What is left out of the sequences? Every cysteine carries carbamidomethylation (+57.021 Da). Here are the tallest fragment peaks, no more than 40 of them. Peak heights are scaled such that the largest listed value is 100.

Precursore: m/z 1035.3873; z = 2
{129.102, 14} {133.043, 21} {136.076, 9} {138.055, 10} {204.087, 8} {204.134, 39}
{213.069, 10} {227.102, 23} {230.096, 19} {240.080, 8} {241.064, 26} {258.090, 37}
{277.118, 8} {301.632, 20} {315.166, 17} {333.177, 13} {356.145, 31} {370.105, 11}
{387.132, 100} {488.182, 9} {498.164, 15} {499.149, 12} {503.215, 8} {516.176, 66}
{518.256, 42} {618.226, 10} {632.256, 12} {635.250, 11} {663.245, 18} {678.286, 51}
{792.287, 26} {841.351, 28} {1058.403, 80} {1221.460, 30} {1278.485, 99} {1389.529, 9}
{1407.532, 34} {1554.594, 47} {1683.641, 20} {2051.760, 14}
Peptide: CPEEFEGYGCYCGQEGK (99%)
Chemical formula: C86H120N22O32S3
Calculated mass: 2068.7601 Da
Bond coverage: 12 of 16
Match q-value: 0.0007
Fragment annotation: 204.134 is y2 | 333.177 is y3 | 518.256 is y5 | 678.286 is y6 | 841.351 is y7 | 1058.403 is y9 | 1221.460 is y10 | 1278.485 is y11 | 1407.532 is y12 | 1554.594 is y13 | 1683.641 is y14 | 258.090 is b2 | 387.132 is b3 | 516.176 is b4 | 663.245 is b5 | 792.287 is b6 | 129.102 is y1-H2O | 315.166 is y3-H2O | 1389.529 is y12-H2O | 240.080 is b2-H2O | 498.164 is b4-H2O | 133.043 is a1 | 230.096 is a2 | 488.182 is a4 | 635.250 is a5 | 227.102 is internal-PE | 277.118 is internal-EF | 356.145 is internal-PEE | 503.215 is internal-PEEF | 632.256 is internal-PEEFE | 136.076 is immonium Y

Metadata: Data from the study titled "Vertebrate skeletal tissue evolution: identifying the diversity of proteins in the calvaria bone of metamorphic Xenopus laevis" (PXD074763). Source species: Xenopus laevis. Stage NF60 calvaria cleaned with collagenase/trypsin and dried, chondroitinase-treated, then extracted sequentially with 4 M guanidine (E1) and 0.5 M EDTA (E2). SP3 cleanup and trypsin digestion, reversed-phase nanoLC on UltiMate 3000 with Q Exactive HF-X, HCD. Sample conditions: material: calvaria bone (frontoparietal); time: stage NF60 (metamorphic tadpole). Digestion of the proteins employed trypsin. Acquisition instrument: Q Exactive HF-X. Peaks come from MaxQuant's processed lists, in which most multiply charged fragments are given as 1+.